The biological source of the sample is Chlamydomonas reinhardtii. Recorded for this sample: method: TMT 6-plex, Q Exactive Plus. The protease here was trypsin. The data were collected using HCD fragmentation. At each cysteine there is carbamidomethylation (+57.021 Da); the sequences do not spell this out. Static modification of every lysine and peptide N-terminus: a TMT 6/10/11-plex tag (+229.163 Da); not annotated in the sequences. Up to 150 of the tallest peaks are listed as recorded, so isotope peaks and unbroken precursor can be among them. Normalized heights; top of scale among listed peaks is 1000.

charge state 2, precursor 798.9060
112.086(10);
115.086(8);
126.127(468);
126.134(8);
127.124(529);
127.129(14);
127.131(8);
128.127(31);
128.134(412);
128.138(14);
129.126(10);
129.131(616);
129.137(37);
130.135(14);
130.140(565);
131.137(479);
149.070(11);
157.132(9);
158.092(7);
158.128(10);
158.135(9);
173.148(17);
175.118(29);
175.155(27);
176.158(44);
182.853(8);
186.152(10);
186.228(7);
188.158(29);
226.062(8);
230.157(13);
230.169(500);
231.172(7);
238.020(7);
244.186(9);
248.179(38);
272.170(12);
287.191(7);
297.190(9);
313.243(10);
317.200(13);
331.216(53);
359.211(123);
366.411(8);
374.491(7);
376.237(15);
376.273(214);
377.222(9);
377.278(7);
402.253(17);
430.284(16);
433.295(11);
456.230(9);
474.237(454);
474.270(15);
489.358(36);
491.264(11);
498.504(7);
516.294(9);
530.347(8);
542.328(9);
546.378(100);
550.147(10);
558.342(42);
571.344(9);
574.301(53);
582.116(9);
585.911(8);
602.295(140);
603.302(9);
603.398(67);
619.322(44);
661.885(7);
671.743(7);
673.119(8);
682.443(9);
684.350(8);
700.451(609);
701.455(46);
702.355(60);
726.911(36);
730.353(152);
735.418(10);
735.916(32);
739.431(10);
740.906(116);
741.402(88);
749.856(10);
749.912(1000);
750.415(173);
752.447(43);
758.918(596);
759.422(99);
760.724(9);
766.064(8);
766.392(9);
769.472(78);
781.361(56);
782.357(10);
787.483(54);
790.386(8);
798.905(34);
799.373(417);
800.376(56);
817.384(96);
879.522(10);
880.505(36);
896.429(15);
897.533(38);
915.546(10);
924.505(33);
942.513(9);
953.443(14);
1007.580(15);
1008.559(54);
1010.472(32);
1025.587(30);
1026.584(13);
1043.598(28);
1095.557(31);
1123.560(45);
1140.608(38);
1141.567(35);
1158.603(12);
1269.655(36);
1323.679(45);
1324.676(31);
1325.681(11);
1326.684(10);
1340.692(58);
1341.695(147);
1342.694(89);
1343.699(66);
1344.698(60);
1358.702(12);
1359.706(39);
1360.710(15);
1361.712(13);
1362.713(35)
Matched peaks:
parent-H3PO4++	749.912
reporter	129.131
y5+	700.451
reporter	130.140
reporter	127.124
tag ion	230.169
reporter	131.137
reporter	126.127
b2+	474.237
reporter	128.134
y1+	376.273
parent-H3PO4++ M+1	750.415
b4+	730.353
b3+	602.295
b1+	359.211
y3+	546.378
y6-H3PO4+	769.472
y4+	603.398
a4+	702.355
a1+	331.216
a3+	574.301
y5+ M+1	701.455
y8+	1123.560
y7-H3PO4+	897.533
y9-H3PO4+	1140.608
reporter	129.137
y2+	489.358
parent++	798.905
b8-H3PO4+	1010.472
reporter	128.127
y8-H3PO4+	1025.587
b6-H3PO4+	896.429
b7-H3PO4+	953.443
reporter	130.135
reporter	128.138
reporter	127.129
y8-H3PO4+ M+1	1026.584
reporter	129.126
b3+ M+1	603.302
b2-H2O+	456.230
reporter	127.131
reporter	126.134
parent-NH3++	790.386
y1+ M+1	377.278
tag ion M+1	231.172
Best match: EDQQS[Phospho]PGGLK
Match confidence: high, 99%
Chemical formula: C59[13C]8H112N15[15N]2O25P | Mass error: +0.8 ppm | Share of listed intensity explained: 69% | Cleavages seen: 9 of 9 | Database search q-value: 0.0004 | Protein: AAA+ ATPase domain-containing protein (CHLRE_14g627576v5, A0A2K3CYE9) | Observed mass: 1595.797 Da